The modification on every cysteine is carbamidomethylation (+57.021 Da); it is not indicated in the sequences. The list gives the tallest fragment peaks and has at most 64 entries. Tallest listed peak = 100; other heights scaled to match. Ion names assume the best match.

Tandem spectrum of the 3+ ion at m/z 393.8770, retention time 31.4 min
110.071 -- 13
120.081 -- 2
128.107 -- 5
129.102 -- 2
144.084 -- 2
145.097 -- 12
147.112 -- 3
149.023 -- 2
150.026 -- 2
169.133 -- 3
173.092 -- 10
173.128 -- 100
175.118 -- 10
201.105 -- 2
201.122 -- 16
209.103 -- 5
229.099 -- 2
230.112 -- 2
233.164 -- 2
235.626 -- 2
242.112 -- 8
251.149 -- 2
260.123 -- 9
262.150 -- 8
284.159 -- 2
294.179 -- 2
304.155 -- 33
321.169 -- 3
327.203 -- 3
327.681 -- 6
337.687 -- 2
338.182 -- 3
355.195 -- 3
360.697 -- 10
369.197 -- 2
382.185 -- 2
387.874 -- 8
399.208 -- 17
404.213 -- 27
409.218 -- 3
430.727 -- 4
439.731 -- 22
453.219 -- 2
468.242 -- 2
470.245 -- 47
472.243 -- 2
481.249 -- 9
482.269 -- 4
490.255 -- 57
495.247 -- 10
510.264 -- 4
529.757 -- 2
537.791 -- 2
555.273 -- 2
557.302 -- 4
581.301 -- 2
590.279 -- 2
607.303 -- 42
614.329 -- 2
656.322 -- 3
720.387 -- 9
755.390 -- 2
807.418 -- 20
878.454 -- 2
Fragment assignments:
y1 +R 175.118
y2 +S 262.150
y3 +H 399.208
y4 +A 470.245
y4(2+) 235.626
y5 +H 607.303
y5(2+) 304.155
y6 +L 720.387
y6(2+) 360.697
y7 +S 807.418
y7(2+) 404.213
y8 +A 878.454
y8(2+) 439.731
y9(2+) +T 490.255
b2 +SL 201.122
y3-NH3 382.185
y4-NH3 453.219
y5-NH3 590.279
y8-H2O(2+) 430.727
y9-H2O(2+) 481.249
y10-H2O(2+) 537.791
b3-H2O 284.159
b4-H2O 355.195
a2 173.128
parent-H2O(3+) 387.874
int(TA-CO) 145.097
int(TA) 173.092
int(HA) 209.103
int(TAS-H2O) 242.112
int(LH) 251.149
int(TAS) 260.123
int(SLH) 338.182
int(ASLH) 409.218
Imm-H 110.071
Leading candidate: SLTASLHAHSR - 99%
Modifications: none
Elemental formula: C49H82N18O16
Calculated monoisotopic mass: 1178.6156 Da
Error: -5.5 ppm
Matched intensity: 86%
Cleavages seen: 9 of 10
Protein: Nucleolar protein 12 (NOL12, Q9UGY1)
Protein positions: 163-173
Protein's organism: Homo sapiens
Residues the ladder does not order: S1-L2

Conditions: organism=Homo sapiens. Peptide fragmentation: HCD.